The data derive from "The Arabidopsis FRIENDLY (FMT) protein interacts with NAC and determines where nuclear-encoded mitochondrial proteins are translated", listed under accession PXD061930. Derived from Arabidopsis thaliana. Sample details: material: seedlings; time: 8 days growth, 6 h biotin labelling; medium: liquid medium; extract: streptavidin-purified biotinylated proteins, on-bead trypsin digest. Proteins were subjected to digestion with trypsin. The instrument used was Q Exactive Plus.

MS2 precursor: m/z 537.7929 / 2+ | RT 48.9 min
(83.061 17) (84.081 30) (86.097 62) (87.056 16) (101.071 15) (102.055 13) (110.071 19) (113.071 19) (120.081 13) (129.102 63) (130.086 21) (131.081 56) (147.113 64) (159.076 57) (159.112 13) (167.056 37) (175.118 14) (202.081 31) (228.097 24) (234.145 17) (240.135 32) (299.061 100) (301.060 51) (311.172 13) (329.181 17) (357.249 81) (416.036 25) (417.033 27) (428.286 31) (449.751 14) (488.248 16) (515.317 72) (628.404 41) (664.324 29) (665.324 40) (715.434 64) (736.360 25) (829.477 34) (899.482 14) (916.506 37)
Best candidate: ASSNSLSAPIK
Assignment confidence: 0.99
Elemental formula: C45H79N13O17 | Matched intensity: 59% | Measured neutral mass: 1073.571 Da | Order taken from the database: A1-S2, P9-I10
Peak labels: 147.113 = y1 +K, 357.249 = y3 +PI, 428.286 = y4 +A, 515.317 = y5 +S, 628.404 = y6 +L, 715.434 = y7 +S, 829.477 = y8 +N, 916.506 = y9 +S, 159.076 = b2 +AS, 129.102 = y1-18, 130.086 = y1-17, 899.482 = y9-17, 449.751 = y9-18^2, 228.097 = b3-18, 131.081 = a2, 202.081 = internal-SN, 84.081 = imm(K-17), 86.097 = imm(L/I), 87.056 = imm(N)